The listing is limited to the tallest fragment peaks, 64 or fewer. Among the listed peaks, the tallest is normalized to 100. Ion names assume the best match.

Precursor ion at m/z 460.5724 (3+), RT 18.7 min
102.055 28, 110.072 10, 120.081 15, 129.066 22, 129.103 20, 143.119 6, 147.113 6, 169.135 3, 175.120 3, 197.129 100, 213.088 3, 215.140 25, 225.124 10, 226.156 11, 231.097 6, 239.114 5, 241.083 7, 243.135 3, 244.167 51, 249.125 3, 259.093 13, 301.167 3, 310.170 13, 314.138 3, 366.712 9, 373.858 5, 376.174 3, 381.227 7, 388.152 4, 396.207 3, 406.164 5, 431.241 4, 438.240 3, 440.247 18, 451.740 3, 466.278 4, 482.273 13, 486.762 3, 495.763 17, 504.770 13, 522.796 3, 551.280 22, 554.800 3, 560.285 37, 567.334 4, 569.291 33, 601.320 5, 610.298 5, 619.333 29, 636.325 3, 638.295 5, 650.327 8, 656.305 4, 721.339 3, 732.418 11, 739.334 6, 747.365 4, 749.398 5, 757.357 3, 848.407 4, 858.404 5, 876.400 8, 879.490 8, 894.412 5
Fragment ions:
147.113 y1
244.167 y2
381.227 y3
482.273 y4
619.333 y5
310.170 y5++
732.418 y6
366.712 y6++
879.490 y7
440.247 y7++
504.770 y8++
569.291 y9++
243.135 b2
129.103 y1-H2O
226.156 y2-H2O
601.320 y5-H2O
301.167 y5-H2O++
431.241 y7-H2O++
495.763 y8-H2O++
560.285 y9-H2O++
225.124 b2-H2O
102.055 a1
215.140 a2
231.097 EE-CO internal
239.114 HT internal
241.083 EE-H2O internal
259.093 EE internal
376.174 HTH internal
388.152 EEF-H2O internal
406.164 EEF internal
110.072 H immonium
120.081 F immonium
Proposed peptide: EIEEFLHTHPK, probability 0.99
Mods: none
Formula: C63H94N16O19
Calculated mass: 1378.6881 Da
Matched intensity: 63%
Cleavages seen: 9 of 10
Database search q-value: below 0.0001
Protein: Fatty-acyl-CoA synthase (SAMN02745219_01463, A0A1M6FGX7)

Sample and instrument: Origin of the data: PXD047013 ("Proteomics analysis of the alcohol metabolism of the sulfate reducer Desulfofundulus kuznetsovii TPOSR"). Sample species: Desulfofundulus sp. TPOSR. Cell pellets sonicated in Tris-HCl, reduced (DTT), denatured (urea), alkylated (acrylamide), protein aggregation capture on magnetic beads, trypsin digestion, C8 cleanup; nanoLC C18 50 min gradient, Orbitrap Exploris 480 MS/MS, label-free quantification. Sample conditions: strain: TPOSR (DSM 110707); genome: GCF_011393055.1; material: cells; treatment: lactate (20 mM) as electron donor; time: mid-exponential phase. The proteins underwent trypsin digestion. Data were collected with HCD fragmentation on Orbitrap Exploris 480.